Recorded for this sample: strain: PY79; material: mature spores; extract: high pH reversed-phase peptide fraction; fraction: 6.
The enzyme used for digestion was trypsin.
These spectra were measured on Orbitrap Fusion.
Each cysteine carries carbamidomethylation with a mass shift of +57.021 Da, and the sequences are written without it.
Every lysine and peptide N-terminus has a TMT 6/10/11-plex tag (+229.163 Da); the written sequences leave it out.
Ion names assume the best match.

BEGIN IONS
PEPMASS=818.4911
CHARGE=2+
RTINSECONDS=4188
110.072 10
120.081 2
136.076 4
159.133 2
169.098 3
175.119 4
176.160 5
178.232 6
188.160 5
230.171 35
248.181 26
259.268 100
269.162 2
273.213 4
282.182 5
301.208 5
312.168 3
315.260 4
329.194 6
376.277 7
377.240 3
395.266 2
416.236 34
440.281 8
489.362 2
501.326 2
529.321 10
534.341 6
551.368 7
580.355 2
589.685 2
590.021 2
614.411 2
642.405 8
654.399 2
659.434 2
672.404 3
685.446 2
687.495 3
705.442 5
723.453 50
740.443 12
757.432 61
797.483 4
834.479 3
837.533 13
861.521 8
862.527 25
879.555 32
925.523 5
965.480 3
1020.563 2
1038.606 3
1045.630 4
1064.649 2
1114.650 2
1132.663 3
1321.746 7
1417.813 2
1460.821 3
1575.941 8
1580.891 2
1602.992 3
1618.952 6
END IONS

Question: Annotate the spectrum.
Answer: 175.119 y1, 329.194 y3, 879.555 y8, 440.281 y8^2, 301.208 b1, 416.236 b2, 529.321 b3, 642.405 b4, 757.432 b5, 925.523 b7, 1038.606 b8, 654.399 b10^2, 312.168 y3-NH3, 862.527 y8-NH3, 273.213 a1, 501.326 a3, 614.411 a4, 282.182 int. PAL, 395.266 int. PALL, 551.368 int. PALLR, 230.171 whole tag

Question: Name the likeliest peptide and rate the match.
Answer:
  ADILDPALLRPGR (confidence 99%)

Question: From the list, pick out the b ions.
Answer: b1, b2, b3, b4, b5, b7, b8 and b10.